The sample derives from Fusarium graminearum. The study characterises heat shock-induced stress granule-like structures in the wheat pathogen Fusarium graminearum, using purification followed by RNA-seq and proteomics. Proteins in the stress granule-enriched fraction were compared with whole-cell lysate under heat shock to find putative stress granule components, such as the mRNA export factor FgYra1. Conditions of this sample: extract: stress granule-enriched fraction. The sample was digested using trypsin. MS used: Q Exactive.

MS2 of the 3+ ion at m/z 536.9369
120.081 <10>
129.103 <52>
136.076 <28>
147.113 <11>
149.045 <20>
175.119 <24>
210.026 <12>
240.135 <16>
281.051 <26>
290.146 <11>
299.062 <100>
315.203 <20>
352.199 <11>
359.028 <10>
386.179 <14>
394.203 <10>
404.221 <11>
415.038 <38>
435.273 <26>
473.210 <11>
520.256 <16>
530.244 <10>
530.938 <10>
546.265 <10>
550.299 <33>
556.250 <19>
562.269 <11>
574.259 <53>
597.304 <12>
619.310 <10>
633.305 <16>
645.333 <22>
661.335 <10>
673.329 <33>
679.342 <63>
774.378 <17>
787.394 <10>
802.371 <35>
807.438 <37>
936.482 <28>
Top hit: RNDSTVEKEDFLR, probability 99%
Modifications: none; Chemical formula: C67H109N21O25; Monoisotopic mass: 1607.7903 Da; Error: -0.9 ppm; Matched intensity: 51%; Measured neutral mass: 1607.789 Da; Order taken from the database: R1-D3, F11-L12
Identified fragments:
120.081 <10> = imm(F)
129.103 <52> = n/a
136.076 <28> = n/a
147.113 <11> = n/a
149.045 <20> = n/a
175.119 <24> = y1
210.026 <12> = n/a
240.135 <16> = n/a
281.051 <26> = n/a
290.146 <11> = n/a
299.062 <100> = n/a
315.203 <20> = n/a
352.199 <11> = n/a
359.028 <10> = n/a
386.179 <14> = b3
394.203 <10> = n/a
404.221 <11> = y6++
415.038 <38> = n/a
435.273 <26> = y3
473.210 <11> = b4
520.256 <16> = n/a
530.244 <10> = n/a
530.938 <10> = precursor-H2O+++
546.265 <10> = a5
550.299 <33> = y4
556.250 <19> = b5-H2O
562.269 <11> = n/a
574.259 <53> = b5
597.304 <12> = n/a
619.310 <10> = n/a
633.305 <16> = n/a
645.333 <22> = a6
661.335 <10> = y5-H2O
673.329 <33> = b6
679.342 <63> = y5
774.378 <17> = a7
787.394 <10> = n/a
802.371 <35> = b7
807.438 <37> = y6
936.482 <28> = y7